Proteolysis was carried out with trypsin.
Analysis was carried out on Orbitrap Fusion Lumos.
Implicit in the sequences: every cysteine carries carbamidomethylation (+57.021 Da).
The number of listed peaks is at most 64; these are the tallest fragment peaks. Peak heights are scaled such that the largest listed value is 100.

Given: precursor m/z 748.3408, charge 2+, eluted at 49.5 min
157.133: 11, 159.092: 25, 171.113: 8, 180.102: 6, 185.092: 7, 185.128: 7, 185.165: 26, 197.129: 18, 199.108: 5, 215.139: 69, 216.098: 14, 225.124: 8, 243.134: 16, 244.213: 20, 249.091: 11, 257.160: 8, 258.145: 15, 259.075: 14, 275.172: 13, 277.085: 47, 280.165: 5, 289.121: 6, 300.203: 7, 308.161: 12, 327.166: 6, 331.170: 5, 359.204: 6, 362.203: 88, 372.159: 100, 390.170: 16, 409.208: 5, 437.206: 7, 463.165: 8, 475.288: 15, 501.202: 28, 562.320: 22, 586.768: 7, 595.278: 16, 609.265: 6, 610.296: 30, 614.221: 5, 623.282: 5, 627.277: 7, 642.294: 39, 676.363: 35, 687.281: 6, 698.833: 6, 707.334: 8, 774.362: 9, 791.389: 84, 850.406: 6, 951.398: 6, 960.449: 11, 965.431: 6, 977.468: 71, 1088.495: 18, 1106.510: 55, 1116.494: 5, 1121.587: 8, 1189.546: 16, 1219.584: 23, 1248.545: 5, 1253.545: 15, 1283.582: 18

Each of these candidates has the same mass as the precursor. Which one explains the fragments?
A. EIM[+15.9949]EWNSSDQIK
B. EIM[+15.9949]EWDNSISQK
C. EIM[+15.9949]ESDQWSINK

Choice B (EIM[+15.9949]EWDNSISQK).

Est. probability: 99%
Peak identities: 275.172 [y2+], 362.203 [y3+], 475.288 [y4+], 562.320 [y5+], 676.363 [y6+], 791.389 [y7+], 977.468 [y8+], 1106.510 [y9+], 1253.545 [y10+], 627.277 [y10++], 243.134 [b2+], 390.170 [b3+], 257.160 [y2-H2O+], 258.145 [y2-NH3+], 774.362 [y7-NH3+], 960.449 [y8-NH3+], 1088.495 [y9-H2O+], 1189.546 [y10-CH4SO+], 595.278 [y10-CH4SO++], 225.124 [b2-H2O+], 372.159 [b3-H2O+], 501.202 [b4-H2O+], 687.281 [b5-H2O+], 215.139 [a2+], 216.098 [SQ internal], 249.091 [M[+15.9949]E-CO internal], 259.075 [M[+15.9949]E-H2O internal], 277.085 [M[+15.9949]E internal], 463.165 [M[+15.9949]EW internal], 159.092 [Imm-W]